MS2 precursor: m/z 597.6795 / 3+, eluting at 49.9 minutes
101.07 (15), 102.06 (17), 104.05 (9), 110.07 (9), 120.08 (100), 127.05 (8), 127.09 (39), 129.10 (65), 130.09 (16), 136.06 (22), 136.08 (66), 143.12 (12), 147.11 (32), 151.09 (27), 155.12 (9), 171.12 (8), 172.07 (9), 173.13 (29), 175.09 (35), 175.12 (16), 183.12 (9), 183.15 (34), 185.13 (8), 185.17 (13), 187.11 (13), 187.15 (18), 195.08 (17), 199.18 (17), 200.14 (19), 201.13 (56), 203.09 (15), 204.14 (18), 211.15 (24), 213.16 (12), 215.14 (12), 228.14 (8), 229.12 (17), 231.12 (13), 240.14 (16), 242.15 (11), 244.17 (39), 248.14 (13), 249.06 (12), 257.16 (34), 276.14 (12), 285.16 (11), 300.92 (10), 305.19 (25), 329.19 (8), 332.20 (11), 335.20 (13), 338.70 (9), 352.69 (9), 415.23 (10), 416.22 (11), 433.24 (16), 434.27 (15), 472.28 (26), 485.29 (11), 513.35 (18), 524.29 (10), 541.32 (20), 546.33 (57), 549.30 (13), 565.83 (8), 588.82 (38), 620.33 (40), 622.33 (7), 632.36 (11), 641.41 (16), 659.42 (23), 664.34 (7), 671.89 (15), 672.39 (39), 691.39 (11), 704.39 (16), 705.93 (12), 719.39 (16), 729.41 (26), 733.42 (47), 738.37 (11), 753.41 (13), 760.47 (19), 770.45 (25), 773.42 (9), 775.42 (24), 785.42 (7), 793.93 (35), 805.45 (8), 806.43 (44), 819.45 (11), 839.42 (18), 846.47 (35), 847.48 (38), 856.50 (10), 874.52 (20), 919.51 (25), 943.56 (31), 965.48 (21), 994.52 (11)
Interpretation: KVATIQEFNTIIQTGK
Certainty: firm, 99%
PTMs: none | Calculated monoisotopic mass: 1789.9938 Da | Error: +12.8 ppm | Measured neutral mass: 1790.017 Da
Interpreted peaks: 147.11 [y1], 204.14 [y2], 305.19 [y3], 433.24 [y4], 546.33 [y5], 659.42 [y6], 760.47 [y7], 874.52 [y8], 513.35 [b5], 641.41 [b6], 770.45 [b7], 129.10 [y1-18], 130.09 [y1-17], 187.11 [y2-17], 415.23 [y4-18], 416.22 [y4-17], 856.50 [y8-18], 773.42 [y14-18^2], 211.15 [b2-17], 753.41 [b7-17], 101.07 [immonium Q], 102.06 [immonium E], 120.08 [immonium F]

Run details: Experimental condition: material: bacterial cells; medium: meat simulation medium; time: exponential growth phase. Protease for the digest: trypsin. For these measurements the instrument was Q Exactive HF-X and fragmentation was done by HCD.